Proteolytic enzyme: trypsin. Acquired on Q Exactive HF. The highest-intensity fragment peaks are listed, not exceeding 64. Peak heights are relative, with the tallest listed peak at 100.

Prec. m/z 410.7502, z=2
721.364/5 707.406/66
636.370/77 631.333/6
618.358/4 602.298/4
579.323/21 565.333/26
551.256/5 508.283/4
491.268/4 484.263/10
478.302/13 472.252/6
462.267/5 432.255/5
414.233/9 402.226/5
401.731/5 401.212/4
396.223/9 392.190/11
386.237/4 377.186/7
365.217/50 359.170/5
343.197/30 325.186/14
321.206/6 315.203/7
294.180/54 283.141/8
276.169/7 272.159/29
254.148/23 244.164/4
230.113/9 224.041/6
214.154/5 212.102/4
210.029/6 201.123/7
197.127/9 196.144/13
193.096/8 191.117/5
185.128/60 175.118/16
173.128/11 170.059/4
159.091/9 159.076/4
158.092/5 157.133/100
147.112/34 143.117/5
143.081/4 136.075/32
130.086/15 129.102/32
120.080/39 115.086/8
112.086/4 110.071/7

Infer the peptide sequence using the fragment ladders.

The uncharged mass of the precursor at m/z 410.7502 (2+) is 819.486 Da.

From a start of water plus a proton (19.018), the y ions read from the C-terminal end:
y1 147.112: +128.094 = K
y2 294.180: +147.068 = F
y3 365.217: +71.037 = A
y4 478.302: +113.085 = L/I
y5 565.333: +87.031 = S
y6 636.370: +71.037 = A
y7 707.406: +71.036 = A
Beyond the last y ion, up to the whole peptide (MH+): 113.09 = L/I

From the N-terminus, the b series, with one proton (1.007) as its origin:
b2 185.128: +184.121 = maybe A + L/I; order not shown
b4 343.197: +158.069 = maybe A + S, or G + T; order not shown

Spectrum assigned to LAASIAFK (calc. 819.485 Da). The mass differences alone cannot distinguish L from I.

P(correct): 98%
Peak labels:
mz,ion
115.086,int(AA-28)
120.080,imm F
129.102,y1-18
130.086,y1-17
143.081,int(AA)
147.112,y1
157.133,a2
159.076,int(AS)
173.128,int(SI-28)
185.128,b2
201.123,int(SI)
212.102,int(AAS-18)
230.113,int(AAS)
254.148,int(ASI-18)
272.159,int(ASI)
276.169,y2-18
294.180,y2
315.203,a4
325.186,b4-18
343.197,b4
365.217,y3
478.302,y4
565.333,y5
618.358,y6-18
636.370,y6
707.406,y7